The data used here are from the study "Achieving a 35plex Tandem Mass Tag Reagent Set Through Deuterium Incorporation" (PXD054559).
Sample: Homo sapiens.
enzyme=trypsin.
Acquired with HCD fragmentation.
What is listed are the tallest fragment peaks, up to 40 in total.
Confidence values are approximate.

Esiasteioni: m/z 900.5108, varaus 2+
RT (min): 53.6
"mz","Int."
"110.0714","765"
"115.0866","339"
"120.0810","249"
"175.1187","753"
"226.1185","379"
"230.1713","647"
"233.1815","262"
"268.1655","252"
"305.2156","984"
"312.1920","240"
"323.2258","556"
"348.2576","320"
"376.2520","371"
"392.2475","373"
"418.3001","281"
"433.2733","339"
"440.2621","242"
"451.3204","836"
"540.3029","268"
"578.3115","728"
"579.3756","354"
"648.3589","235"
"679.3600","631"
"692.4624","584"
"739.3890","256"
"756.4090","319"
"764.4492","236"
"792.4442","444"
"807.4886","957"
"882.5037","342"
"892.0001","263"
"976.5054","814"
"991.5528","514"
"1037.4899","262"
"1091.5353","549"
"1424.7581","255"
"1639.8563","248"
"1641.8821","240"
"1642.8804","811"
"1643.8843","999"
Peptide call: [TMTpro]-AGGPVATSVPIGWQR
Reliability: 0.90
Close rivals: -
Mods: a TMTpro tag on the N-terminus
Calculated mass: 1799.0015 Da
Explained intensity: 21%
Bond coverage: 4 of 14
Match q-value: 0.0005
Protein match: Methyl-CpG-binding domain protein 6 (MBD6, Q96DN6)
Location: 13-27
Species: Homo sapiens
Peak annotations: {"y1": 175.1187, "tag ion": 305.2156, "a1": 348.2576, "b1": 376.2520, "b2": 433.2733, "y6-NH3": 739.3890, "y6": 756.4090, "parent-NH3^2": 892.0001, "y14": 1424.7581}